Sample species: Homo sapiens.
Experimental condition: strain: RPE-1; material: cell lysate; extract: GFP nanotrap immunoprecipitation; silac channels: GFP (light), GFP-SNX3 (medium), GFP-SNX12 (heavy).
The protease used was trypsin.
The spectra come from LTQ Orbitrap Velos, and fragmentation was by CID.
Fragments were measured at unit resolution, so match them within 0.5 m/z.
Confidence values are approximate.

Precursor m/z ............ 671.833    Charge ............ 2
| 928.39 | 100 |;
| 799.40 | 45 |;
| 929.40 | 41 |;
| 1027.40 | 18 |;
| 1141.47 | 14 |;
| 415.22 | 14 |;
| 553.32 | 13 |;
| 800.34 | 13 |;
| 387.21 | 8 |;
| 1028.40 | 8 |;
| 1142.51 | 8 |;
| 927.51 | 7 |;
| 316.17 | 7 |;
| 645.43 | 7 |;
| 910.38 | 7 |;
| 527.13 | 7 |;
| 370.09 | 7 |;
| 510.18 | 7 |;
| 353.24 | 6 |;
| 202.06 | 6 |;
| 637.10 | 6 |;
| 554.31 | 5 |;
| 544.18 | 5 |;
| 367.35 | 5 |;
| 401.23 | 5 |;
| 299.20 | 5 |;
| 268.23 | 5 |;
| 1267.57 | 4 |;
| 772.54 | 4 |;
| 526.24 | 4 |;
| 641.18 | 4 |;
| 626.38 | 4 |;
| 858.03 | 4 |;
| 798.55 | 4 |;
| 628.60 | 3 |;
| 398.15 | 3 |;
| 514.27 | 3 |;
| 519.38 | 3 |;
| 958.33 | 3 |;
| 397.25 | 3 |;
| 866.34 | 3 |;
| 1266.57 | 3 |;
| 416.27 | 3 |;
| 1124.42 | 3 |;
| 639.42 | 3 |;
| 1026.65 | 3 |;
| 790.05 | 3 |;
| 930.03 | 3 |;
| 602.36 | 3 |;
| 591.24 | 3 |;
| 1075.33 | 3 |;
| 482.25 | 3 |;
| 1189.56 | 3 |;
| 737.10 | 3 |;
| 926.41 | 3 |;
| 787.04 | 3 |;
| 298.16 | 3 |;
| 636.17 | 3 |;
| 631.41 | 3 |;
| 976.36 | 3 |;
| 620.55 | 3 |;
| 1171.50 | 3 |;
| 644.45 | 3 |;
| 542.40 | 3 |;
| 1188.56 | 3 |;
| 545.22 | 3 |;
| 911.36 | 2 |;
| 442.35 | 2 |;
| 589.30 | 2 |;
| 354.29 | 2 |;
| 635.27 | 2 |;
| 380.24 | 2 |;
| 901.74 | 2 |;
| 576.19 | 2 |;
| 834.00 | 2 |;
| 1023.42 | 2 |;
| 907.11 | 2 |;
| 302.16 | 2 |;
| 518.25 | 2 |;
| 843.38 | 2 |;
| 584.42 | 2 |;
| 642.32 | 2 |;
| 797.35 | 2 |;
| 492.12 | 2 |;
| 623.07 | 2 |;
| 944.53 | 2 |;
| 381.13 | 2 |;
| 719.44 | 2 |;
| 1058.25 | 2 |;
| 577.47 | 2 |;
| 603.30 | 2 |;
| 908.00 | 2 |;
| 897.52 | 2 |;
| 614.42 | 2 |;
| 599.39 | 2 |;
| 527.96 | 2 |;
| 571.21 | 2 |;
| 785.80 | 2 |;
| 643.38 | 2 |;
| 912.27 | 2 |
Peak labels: 268.23 = y2, 367.35 = y3, 553.32 = y4, 799.40 = y6, 928.39 = y7, 1027.40 = y8, 1141.47 = y9, 202.06 = b2, 316.17 = b3, 415.22 = b4, 544.18 = b5, 976.36 = b8, 1075.33 = b9, 1188.56 = b10, 298.16 = b3-H2O, 397.25 = b4-H2O, 398.15 = b4-NH3, 526.24 = b5-H2O, 958.33 = b8-H2O, 1171.50 = b10-NH3, 387.21 = a4, 416.27 = b4 isotope, 554.31 = y4 isotope, 800.34 = y6 isotope, 929.40 = y7 isotope, 1028.40 = y8 isotope, 1142.51 = y9 isotope
Top hit: SNNVEMDWVLK(+8) (very high)
Formula: C52[13C]6H91N13[15N]2O19S | Share of listed intensity explained: 60% | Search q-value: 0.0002